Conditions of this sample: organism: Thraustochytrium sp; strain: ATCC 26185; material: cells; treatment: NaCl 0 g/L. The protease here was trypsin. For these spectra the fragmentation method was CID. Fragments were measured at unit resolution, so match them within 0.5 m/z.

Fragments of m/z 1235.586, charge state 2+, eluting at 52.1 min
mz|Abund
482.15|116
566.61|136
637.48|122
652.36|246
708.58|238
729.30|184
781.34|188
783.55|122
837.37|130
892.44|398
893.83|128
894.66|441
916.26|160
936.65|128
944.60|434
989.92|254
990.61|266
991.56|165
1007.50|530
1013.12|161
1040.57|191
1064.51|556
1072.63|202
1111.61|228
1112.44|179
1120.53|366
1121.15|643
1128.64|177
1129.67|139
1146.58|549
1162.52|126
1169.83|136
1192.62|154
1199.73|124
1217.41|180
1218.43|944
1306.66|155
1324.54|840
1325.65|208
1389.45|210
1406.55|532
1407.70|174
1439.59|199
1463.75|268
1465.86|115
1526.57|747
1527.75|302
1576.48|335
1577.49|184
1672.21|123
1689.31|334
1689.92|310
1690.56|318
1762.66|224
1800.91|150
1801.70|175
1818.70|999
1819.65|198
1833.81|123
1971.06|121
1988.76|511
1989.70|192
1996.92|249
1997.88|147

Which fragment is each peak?
ion	m/z
y5	637.48
y6	708.58
y7	837.37
y8	894.66
y9	1007.50
y10	1064.51
y12	1324.54
y13	1439.59
y14	1526.57
y15	1689.92
y16	1818.70
y18	1988.76
y20 2+	1120.53
b4	482.15
b6	652.36
b7	781.34
b8	944.60
b10	1146.58
b12	1406.55
b13	1463.75
b14	1576.48
b16	1762.66
b17	1833.81
b18	1996.92
b21 2+	1162.52
y12-H2O	1306.66
y16-H2O	1800.91
y20-H2O 2+	1111.61
b10-H2O	1128.64
b12-NH3	1389.45
b10-H2O iso1	1129.67
y12 iso1	1325.65
b12 iso1	1407.70
y14 iso1	1527.75
b14 iso1	1577.49
y16 iso1	1819.65
y18 iso1	1989.70
b18 iso1	1997.88

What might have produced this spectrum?
MVHNGIEYSDMEGIGEAYTILK
P(correct): 0.99

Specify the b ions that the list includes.
b4, b6, b7, b8, b10, b12, b13, b14, b16, b17, b18 and b21.

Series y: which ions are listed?
y5, y6, y7, y8, y9, y10, y12, y13, y14, y15, y16, y18 and y20.

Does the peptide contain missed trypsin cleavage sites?
No site was missed.

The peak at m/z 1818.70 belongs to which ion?
Identity of m/z 1818.70: y16 - the last 16 residues (EYSDMEGIGEAYTILK), charge 1+.